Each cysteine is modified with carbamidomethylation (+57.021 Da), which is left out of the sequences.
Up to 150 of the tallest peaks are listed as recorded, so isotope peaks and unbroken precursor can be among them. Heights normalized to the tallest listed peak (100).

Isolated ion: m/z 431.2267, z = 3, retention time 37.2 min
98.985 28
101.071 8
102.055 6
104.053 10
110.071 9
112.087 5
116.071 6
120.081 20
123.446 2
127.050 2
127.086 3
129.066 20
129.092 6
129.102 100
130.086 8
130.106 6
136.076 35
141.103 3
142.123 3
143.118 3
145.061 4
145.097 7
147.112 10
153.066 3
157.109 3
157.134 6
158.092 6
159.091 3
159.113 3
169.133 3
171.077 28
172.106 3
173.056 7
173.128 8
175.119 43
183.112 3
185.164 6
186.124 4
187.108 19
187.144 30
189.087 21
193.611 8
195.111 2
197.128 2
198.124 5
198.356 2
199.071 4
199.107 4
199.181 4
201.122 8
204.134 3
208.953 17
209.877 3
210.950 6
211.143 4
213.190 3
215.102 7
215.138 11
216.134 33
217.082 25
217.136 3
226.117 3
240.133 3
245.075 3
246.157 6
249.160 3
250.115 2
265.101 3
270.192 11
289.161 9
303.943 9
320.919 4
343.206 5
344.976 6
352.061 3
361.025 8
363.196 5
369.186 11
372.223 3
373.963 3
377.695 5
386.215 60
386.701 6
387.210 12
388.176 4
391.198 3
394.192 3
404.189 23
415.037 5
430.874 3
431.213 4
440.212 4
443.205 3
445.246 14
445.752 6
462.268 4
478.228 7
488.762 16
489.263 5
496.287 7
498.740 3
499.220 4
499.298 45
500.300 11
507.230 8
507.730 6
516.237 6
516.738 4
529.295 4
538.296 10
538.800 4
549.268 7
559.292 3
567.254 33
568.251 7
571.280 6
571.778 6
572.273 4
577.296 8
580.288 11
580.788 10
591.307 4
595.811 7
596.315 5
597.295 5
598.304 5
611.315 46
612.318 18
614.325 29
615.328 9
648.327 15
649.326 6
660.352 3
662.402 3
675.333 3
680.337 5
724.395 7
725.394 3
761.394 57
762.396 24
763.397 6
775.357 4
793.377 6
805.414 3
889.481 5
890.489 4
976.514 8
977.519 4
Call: TN(+0.98)VSKFDLPNR (99%)
Chemical formula: C56H90N16O19; Theoretical neutral mass: 1290.6568 Da; Precursor error: +1.1 ppm; Intensity explained: 36%; Bonds covered: 10 of 10; Protein match: Sarcalumenin (Srl, Q7TQ48); Taxon: Mus musculus; Neutral mass: 1290.658 Da
Peak labels: 112.087 (imm(R-NH3)), 120.081 (imm(F)), 157.109 (y1-H2O+), 158.092 (y1-NH3+), 175.119 (y1+), 189.087 (a2+), 193.611 (y3++), 199.071 (b2-H2O+), 217.082 (b2+), 289.161 (y2+), 369.186 (y3-NH3+), 386.215 (y3+), 391.198 (internal-KFD), 440.212 (internal-DLPN), 445.246 (y7++), 445.752 (y7++ M+1), 462.268 (internal-VSKF), 478.228 (internal-SKFD), 488.762 (y8++), 489.263 (y8++ M+1), 499.298 (y4+), 500.300 (y4+ M+1), 529.295 (y9-H2O++), 538.296 (y9++), 538.800 (y9++ M+1), 595.811 (y10++), 596.315 (y10++ M+1), 597.295 (y5-NH3+), 614.325 (y5+), 615.328 (y5+ M+1), 761.394 (y6+), 762.396 (y6+ M+1), 763.397 (y6+ M+2), 775.357 (b7-H2O+), 793.377 (b7+), 889.481 (y7+), 890.489 (y7+ M+1), 976.514 (y8+), 977.519 (y8+ M+1)

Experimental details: The sample was sourced from Mus musculus. The digestion used trypsin. Acquired on Q Exactive HF with HCD.